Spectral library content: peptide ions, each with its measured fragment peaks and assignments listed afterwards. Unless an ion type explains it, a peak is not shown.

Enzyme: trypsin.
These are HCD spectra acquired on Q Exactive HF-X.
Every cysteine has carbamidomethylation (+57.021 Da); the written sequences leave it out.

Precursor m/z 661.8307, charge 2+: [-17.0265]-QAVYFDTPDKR
<peaks>
878.448/27 <y7>
731.378/34 <y6>
616.350/32 <y5>
521.259/19 <y8^2>
515.302/17 <y4>
445.214/19 <b4>
439.727/13 <y7^2>
303.219/42 <y2>
175.122/71 <y1>
136.078/100 <immonium Y>
</peaks>
Probability: 0.99

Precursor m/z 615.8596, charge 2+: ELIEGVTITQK
<peaks>
875.495/39 <y8>
857.487/24 <y8-H2O>
746.453/40 <y7>
590.359/19 <y5>
376.224/24 <y3>
243.137/60 <b2>
215.142/100 <a2>
147.115/52 <y1>
130.088/24 <y1-NH3>
129.104/52 <y1-H2O>
101.073/19 <immonium Q>
</peaks>
Probability: 0.99

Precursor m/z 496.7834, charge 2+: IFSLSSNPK
<peaks>
879.469/32 <y8>
732.399/100 <y7>
645.367/16 <y6>
532.279/26 <y5>
261.164/25 <b2>
244.169/30 <y2>
233.168/85 <a2>
147.115/14 <y1>
129.104/28 <y1-H2O>
120.083/79 <immonium F>
</peaks>
Probability: 0.99

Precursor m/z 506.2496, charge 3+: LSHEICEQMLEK
<peaks>
777.393/17 <y6>
631.321/22 <y5-NH3>
580.318/27 <b5>
520.287/31 <y4>
467.232/44 <b4>
389.245/27 <y3>
276.158/23 <y2>
258.148/25 <y2-H2O>
147.115/64 <y1>
133.045/29 <immonium C(cam)>
130.088/38 <y1-NH3>
129.104/100 <y1-H2O>
102.057/20 <immonium E>
</peaks>
Probability: 0.99